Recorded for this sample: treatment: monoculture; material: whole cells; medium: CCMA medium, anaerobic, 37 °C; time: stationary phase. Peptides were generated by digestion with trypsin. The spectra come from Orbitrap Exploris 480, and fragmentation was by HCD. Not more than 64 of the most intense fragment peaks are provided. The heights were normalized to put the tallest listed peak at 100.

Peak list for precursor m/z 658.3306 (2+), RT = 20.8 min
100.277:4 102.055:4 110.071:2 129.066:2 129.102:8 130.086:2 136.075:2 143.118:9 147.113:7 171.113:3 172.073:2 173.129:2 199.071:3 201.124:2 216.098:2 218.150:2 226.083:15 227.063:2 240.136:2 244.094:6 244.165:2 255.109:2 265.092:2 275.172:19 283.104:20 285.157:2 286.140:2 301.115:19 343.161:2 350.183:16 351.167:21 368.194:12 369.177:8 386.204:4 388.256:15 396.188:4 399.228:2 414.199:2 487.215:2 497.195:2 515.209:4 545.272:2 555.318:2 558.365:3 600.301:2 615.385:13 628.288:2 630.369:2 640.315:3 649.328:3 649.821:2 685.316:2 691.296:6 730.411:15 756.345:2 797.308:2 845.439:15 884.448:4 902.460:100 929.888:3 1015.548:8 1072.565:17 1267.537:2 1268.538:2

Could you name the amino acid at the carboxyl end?
Lysine, symbol K.

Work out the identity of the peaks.
y1 at 147.113 | y2 at 218.150 | y3 at 275.172 | y4 at 388.256 | y6 at 558.365 | y7 at 615.385 | y8 at 730.411 | y9 at 845.439 | y10 at 902.460 | y11 at 1015.548 | y12 at 1072.565 | b2 at 244.094 | b3 at 301.115 | b4 at 414.199 | y1-H2O at 129.102 | y1-NH3 at 130.086 | y2-NH3 at 201.124 | y10-H2O at 884.448 | b2-H2O at 226.083 | b3-H2O at 283.104 | b4-H2O at 396.188 | b9-H2O at 797.308 | a1 at 102.055 | a2 at 216.098 | a4 at 386.204 | prec-H2O 2+ at 649.328 | prec-NH3 2+ at 649.821 | GA internal at 129.066 | GI-CO internal at 143.118 | GI internal at 171.113 | NG internal at 172.073 | NGI internal at 285.157 | IGD internal at 286.140 | GIGD internal at 343.161

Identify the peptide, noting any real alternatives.
ENGIGDDGGIIGAK, confident

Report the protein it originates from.
Tetrahydromethanopterin S-methyltransferase subunit A (mtrA, Q6LWZ0, Methanococcus maripaludis), residues 96 to 109 (other genes whose proteins hold it: 1).

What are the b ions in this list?
b2, b3 and b4.

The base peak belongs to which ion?
The ion y10 accounts for m/z 902.460: the last 10 residues (GDDGGIIGAK), charge 1+.

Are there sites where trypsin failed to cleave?
No.